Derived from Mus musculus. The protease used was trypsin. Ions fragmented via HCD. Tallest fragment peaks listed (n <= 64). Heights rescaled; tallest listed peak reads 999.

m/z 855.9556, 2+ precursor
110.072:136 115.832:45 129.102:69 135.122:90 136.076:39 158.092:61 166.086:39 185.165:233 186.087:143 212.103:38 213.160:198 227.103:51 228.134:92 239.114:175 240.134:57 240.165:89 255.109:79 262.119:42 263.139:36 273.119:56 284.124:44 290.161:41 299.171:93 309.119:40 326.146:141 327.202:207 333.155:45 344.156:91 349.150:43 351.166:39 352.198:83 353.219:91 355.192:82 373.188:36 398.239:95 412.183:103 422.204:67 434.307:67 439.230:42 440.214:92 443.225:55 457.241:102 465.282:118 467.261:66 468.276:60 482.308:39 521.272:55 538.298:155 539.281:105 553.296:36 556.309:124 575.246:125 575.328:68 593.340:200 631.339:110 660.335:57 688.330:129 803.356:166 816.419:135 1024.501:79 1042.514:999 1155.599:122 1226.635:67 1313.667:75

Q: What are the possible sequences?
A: VLNASAIPEGQYIDSK[Label:13C(6)] 99%

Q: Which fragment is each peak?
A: 135.12 y1-18 | 136.08 Y immonium | 158.09 NA-28 internal | 185.17 a2 | 186.09 NA internal | 213.16 b2 | 227.10 PE internal | 228.13 LN internal | 240.17 y2 | 255.11 NAS-18 internal | 273.12 NAS internal | 284.12 PEG internal | 299.17 LNA internal | 327.20 b3 | 344.16 NASA internal | 349.15 GQY internal | 355.19 y3 | 398.24 b4 | 412.18 PEGQ internal | 467.26 b5-18 | 468.28 y4 | 538.30 b6-18 | 539.28 b6-17 | 556.31 b6 | 575.25 PEGQY internal | 631.34 y5 | 688.33 PEGQYI internal | 816.42 y7 | 1024.50 y9-18 | 1042.51 y9 | 1155.60 y10 | 1226.64 y11 | 1313.67 y12

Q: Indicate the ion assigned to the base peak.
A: The peak at m/z 1042.514 is the ion y9, which here means the last 9 residues (PEGQYIDSK), charge 1+.

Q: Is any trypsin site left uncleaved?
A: None.